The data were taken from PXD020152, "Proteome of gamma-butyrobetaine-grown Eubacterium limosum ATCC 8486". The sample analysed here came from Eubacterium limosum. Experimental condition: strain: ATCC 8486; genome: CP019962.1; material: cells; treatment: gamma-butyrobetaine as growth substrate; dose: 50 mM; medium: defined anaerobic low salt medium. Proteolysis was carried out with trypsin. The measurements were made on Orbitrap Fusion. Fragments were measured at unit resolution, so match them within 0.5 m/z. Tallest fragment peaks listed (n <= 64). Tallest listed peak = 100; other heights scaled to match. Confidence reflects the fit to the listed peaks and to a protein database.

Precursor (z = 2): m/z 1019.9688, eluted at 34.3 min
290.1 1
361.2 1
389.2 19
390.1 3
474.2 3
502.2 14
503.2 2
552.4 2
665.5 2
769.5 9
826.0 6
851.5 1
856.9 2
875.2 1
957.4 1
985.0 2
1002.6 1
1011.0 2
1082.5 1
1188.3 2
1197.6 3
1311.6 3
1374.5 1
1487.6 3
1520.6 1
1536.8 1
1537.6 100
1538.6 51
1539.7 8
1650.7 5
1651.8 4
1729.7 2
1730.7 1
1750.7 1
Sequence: C[Carbamidomethyl]EVIPENDC[Carbamidomethyl]AWIEIYK - very high
Chemical formula: C90H135N21O29S2
Explained intensity: 91%
Backbone bonds with an ion: 9 of 15
Measured neutral mass: 2037.923 Da
Stretches of unproven order: C1-E2, P5-E6, C9-A10, E13-K16
Peak assignments: 552.4 -> y4 | 665.5 -> y5 | 851.5 -> y6 | 1197.6 -> y9 | 1311.6 -> y10 | 1537.6 -> y12 | 769.5 -> y12++ | 1650.7 -> y13 | 826.0 -> y13++ | 290.1 -> b2 | 389.2 -> b3 | 502.2 -> b4 | 957.4 -> b8 | 1374.5 -> b11 | 1487.6 -> b12 | 361.2 -> a3 | 474.2 -> a4 | 390.1 -> b3 13C | 503.2 -> b4 13C | 1538.6 -> y12 13C | 1651.8 -> y13 13C